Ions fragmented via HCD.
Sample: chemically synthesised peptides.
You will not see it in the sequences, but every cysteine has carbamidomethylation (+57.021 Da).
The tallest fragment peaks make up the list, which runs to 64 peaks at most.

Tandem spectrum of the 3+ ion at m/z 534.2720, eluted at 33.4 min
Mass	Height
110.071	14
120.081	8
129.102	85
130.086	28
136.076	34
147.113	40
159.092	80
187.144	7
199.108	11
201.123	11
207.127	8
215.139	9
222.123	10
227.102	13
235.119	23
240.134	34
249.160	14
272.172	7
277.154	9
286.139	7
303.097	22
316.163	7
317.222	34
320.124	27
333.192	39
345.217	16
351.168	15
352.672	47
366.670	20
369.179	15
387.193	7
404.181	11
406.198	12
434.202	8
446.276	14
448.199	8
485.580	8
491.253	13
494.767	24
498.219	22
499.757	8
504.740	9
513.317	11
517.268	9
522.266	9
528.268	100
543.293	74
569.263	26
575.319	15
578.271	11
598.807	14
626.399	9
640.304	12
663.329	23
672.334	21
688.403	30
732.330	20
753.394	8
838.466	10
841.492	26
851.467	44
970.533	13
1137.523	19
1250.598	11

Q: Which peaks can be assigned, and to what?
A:
m/z 528.268: p-H2O+++
m/z 129.102: y1-H2O
m/z 159.092: imm(W)
m/z 543.293: y8++
m/z 851.467: y6
m/z 147.113: y1
m/z 333.192: y2
m/z 240.134: b2-H2O
m/z 136.076: imm(Y)
m/z 688.403: y5
m/z 130.086: y1-NH3
m/z 569.263: b9-H2O++
m/z 494.767: y7++
m/z 663.329: y10-H2O++
m/z 235.119: PH internal
m/z 498.219: b4-H2O
m/z 672.334: y10++
m/z 732.330: b6-H2O
m/z 366.670: b6-H2O++
m/z 1137.523: b9-H2O
m/z 575.319: y4
m/z 369.179: b3-H2O
m/z 598.807: y9-H2O++
m/z 446.276: y3
m/z 110.071: imm(H)
m/z 249.160: YI-CO internal
m/z 227.102: EP internal
m/z 406.198: YIE internal
m/z 199.108: EP-CO internal
m/z 578.271: b9++
m/z 1250.598: b10-H2O
m/z 504.740: b8-H2O++
m/z 277.154: YI internal
m/z 448.199: b7-H2O++
m/z 753.394: PHYIEI internal
m/z 316.163: y2-NH3

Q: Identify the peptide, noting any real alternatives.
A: EKEEPHYIEIWK
Assignment confidence: high

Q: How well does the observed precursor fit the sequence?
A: Computed m/z 534.2717, giving +0.5 ppm error.

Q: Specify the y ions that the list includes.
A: y1, y2, y3, y4, y5, y6, y7, y8 and y10.

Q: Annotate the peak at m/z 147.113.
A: m/z 147.113 is identified as y1, representing the last residue (K), charge 1+.

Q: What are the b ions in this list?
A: b9.